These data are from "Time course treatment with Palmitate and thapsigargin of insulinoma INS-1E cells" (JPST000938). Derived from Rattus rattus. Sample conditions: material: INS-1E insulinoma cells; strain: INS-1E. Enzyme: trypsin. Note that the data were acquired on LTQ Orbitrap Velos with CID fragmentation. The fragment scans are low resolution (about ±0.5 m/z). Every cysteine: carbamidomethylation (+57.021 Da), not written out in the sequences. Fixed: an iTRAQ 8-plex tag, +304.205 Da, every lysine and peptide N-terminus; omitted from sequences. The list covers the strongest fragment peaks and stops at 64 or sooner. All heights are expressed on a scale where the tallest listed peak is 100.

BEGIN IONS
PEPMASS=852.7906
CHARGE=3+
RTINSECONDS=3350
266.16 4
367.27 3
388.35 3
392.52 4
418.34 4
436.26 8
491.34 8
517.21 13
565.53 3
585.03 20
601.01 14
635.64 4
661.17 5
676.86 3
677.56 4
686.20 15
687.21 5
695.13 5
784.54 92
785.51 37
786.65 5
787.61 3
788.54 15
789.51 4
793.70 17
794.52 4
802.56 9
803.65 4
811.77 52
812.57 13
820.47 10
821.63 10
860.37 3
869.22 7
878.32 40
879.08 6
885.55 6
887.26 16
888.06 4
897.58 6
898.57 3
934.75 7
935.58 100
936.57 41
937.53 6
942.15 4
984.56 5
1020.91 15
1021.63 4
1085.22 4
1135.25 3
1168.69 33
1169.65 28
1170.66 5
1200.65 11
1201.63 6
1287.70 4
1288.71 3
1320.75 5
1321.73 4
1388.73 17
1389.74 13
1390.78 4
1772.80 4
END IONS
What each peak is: 388.35 y3, 491.34 b2, 517.21 y4, 585.03 y11++, 601.01 b9++, 635.64 y12++, 686.20 b11-H2O++, 695.13 b11++, 784.54 y7, 785.51 y7 isotope, 788.54 b5, 789.51 b5 isotope, 802.56 y16-H2O++, 811.77 y16++, 878.32 b15-H2O++, 887.26 b15++, 897.58 y8, 898.57 y8 isotope, 935.58 b6 or b16++, 984.56 y9, 1020.91 b18++, 1085.22 b19++, 1168.69 y11, 1169.65 y11 isotope, 1200.65 b9, 1201.63 b9 isotope, 1287.70 b10, 1288.71 b10 isotope, 1388.73 b11, 1389.74 b11 isotope, 1772.80 b15
Call: ADPSLFPPASTPSSLPGLEVNR
Certainty: high, 99%
Molecular formula: C107[13C]7H182N29[15N]O36 | Error: -1.5 ppm | Matched intensity: 73% | Protein match: Protein transport protein sec16 (Sec16a, A0A8I5ZTA3) | Position in protein: 119-140 | Measured neutral mass: 2555.350 Da | Order not fixed by the main ion series: A1-D2, P3-L5, P7-A9, P12-S13, P16-L18, V20-R22